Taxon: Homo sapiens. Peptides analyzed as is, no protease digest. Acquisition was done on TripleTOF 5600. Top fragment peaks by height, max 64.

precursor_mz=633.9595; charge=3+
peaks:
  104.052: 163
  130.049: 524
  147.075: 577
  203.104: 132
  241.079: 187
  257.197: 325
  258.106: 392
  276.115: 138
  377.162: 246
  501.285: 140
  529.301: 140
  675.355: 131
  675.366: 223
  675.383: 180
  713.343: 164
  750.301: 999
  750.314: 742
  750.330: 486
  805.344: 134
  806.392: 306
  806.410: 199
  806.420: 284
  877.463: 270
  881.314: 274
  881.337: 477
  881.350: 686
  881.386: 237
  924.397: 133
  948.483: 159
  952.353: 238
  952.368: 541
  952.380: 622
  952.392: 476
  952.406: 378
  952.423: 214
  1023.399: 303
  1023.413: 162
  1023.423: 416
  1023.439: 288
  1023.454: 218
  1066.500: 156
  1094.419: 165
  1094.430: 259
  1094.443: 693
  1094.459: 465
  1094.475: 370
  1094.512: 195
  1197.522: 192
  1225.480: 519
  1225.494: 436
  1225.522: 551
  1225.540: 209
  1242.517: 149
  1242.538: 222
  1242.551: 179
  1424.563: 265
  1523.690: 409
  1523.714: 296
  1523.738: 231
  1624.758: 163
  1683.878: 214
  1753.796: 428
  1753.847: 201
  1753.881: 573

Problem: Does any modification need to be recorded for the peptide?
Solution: Modifications to report: none.

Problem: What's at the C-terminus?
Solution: Glutamine, symbol Q.

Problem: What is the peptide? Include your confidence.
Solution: AERYDDMAAAMKAVTEQ
Match confidence: 99%

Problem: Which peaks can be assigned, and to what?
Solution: 104.052 Imm-M, 130.049 y1-NH3, 147.075 y1, 258.106 y2-H2O, 276.115 y2, 377.162 y3, 675.366 y6, 750.301 b6, 806.410 y7, 881.350 b7, 948.483 y9, 952.380 b8, 1023.423 b9, 1094.459 b10, 1225.494 b11, 1523.690 b14, 1624.758 b15, 1753.796 b16

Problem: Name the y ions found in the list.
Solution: y1, y2, y3, y6, y7 and y9.

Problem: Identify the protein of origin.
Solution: 14-3-3 protein beta/alpha (YWHAB, P31946), residues 18 to 34.

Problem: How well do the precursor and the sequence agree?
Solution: By calculation the m/z is 633.9574, which means an error of +3.4 ppm.